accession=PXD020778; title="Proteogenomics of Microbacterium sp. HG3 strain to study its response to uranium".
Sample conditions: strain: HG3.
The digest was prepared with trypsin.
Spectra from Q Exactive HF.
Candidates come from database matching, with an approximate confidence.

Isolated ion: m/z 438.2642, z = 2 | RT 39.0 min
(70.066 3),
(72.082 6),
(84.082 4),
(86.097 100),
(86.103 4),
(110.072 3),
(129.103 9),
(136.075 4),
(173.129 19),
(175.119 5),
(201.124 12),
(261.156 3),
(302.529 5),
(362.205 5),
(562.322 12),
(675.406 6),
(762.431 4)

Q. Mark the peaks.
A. 261.156: y2; 362.205: y3; 562.322: y5; 675.406: y6; 762.431: y7; 201.124: b2; 129.103: y1-H2O; 173.129: a2; 84.082: imm(K-NH3); 86.097: imm(L/I)

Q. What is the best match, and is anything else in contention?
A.
  LSISLTNK [0.99]

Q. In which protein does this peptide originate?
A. DUF4232 domain-containing protein (MLI01_29390, A0A4Y4BCJ1, Microbacterium maritypicum), residues 110 to 117; the same sequence is also encoded elsewhere (other genes: 1).

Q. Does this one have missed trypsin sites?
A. No missed sites.

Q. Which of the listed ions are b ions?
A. b2.